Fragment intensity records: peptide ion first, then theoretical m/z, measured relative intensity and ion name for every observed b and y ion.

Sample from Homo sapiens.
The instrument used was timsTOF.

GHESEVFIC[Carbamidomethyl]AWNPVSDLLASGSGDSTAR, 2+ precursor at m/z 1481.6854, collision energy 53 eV
434.236	100	y4
540.205	35	b5
639.273	87	b6
693.316	65	y7
750.338	54	y8
899.426	50	b8
1249.602	59	y13
1316.573	81	b11

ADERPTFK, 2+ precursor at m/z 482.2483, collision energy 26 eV
294.181	100	y2
472.215	88	b4
492.282	65	y4
648.383	33	y5
670.315	39	b6
777.425	67	y6
817.384	91	b7
892.452	65	y7

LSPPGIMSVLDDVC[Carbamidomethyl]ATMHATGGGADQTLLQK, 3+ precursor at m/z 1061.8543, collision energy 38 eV
388.255	56	y3
395.229	78	b4
452.250	32	b5
565.334	92	b6
696.375	43	b7
730.446	100	y6
845.473	43	y7
882.475	68	b9
916.510	34	y8
930.441	26	y18(2+)
973.531	28	y9
998.470	36	b19(2+)
1030.553	49	y10
1037.488	75	y20(2+)
1095.002	46	y21(2+)
1151.544	72	y22(2+)
1227.559	33	b25(2+)
1244.594	52	y24(2+)
1310.114	34	y25(2+)
1395.167	90	y27(2+)
1396.718	21	y14
1443.693	63	y28(2+)
1492.220	78	y29(2+)

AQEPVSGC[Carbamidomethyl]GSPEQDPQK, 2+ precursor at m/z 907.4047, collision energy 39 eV
329.146	50	b3
372.224	37	y3
525.267	55	b5
612.299	75	b6
615.310	28	y5
669.320	27	b7
744.352	83	y6
829.351	41	b8
841.405	20	y7
886.372	35	b9
928.437	100	y8
1202.511	74	y11
1289.543	53	y12
1327.558	33	b13
1388.611	32	y13

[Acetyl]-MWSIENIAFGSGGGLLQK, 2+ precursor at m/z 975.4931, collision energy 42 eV
275.171	32	y2
360.138	41	b2
388.255	51	y3
447.170	100	b3
558.361	25	y5
560.254	32	b4
615.382	47	y6
672.404	91	y7
689.296	77	b5
759.436	34	y8
803.339	41	b6
816.457	56	y9
916.423	50	b7
963.526	78	y10
987.460	25	b8
1034.563	38	y11
1134.529	42	b9
1147.647	43	y12
1261.690	33	y13
1390.733	26	y14
1503.817	22	y15

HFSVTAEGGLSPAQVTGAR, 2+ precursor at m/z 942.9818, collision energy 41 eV
503.294	71	y5
643.320	31	b6
772.362	27	b7
799.442	68	y8
886.405	100	b9
886.474	77	y9
999.489	66	b10
999.558	23	y10
1113.601	34	y12
1242.644	56	y13
1313.681	42	y14
1414.729	77	y15

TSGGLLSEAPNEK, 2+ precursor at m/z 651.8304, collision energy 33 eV
276.155	77	y2
303.130	51	b4
390.198	16	y3
416.214	47	b5
487.251	26	y4
529.298	48	b6
558.288	68	y5
687.331	79	y6
745.373	33	b8
774.363	100	y7
816.410	34	b9
887.447	74	y8
1000.531	36	y9
1057.552	36	y10
1114.574	45	y11

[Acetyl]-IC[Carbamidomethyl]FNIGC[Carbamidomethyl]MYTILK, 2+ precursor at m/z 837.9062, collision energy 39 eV
260.197	57	y2
316.133	56	b2
373.281	43	y3
463.201	36	b3
474.329	80	y4
577.244	100	b4
637.392	30	y5
690.328	46	b5
747.349	20	b6
768.432	19	y6
907.380	21	b7
928.463	36	y7
985.485	59	y8
1098.569	35	y9
1201.484	19	b9
1212.612	20	y10
1359.680	18	y11
1519.711	13	y12
1528.700	18	b12

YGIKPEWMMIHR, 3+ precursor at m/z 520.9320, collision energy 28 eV
221.092	26	b2
278.655	28	y4(2+)
312.178	18	y2
425.262	23	y3
437.727	15	b7(2+)
550.262	27	y8(2+)
556.302	100	y4
614.310	21	y9(2+)
687.343	37	y5
688.366	18	b6
699.363	31	y11(2+)
873.422	12	y6
874.446	38	b7
1002.465	13	y7
1005.486	14	b8
1099.518	33	y8
1136.527	6	b9

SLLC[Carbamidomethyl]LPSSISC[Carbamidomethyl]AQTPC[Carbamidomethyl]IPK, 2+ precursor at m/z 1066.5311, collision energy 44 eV
244.166	54	y2
314.207	52	b3
357.250	36	y3
474.238	100	b4
587.322	20	b5
614.333	50	y5
684.375	57	b6
715.381	31	y6
771.407	34	b7
843.439	58	y7
858.439	45	b8
914.476	41	y8
971.523	15	b9
1058.555	33	b10
1074.507	17	y9
1161.539	32	y10
1274.623	17	y11
1518.729	21	b14
1545.740	30	y14

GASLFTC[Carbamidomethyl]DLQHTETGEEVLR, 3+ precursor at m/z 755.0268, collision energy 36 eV
329.182	100	b4
476.250	36	b5
516.314	40	y4
517.262	32	y9(2+)
645.357	54	y5
702.378	47	y6
706.362	74	y12(2+)
730.827	52	b13(2+)
763.876	25	y13(2+)
781.351	40	b14(2+)
803.426	25	y7
843.891	51	y14(2+)
894.415	62	y15(2+)
967.949	88	y16(2+)
1024.491	59	y17(2+)
1033.516	44	y9
1068.007	61	y18(2+)
1093.498	31	b10
1170.575	27	y10
1298.634	28	y11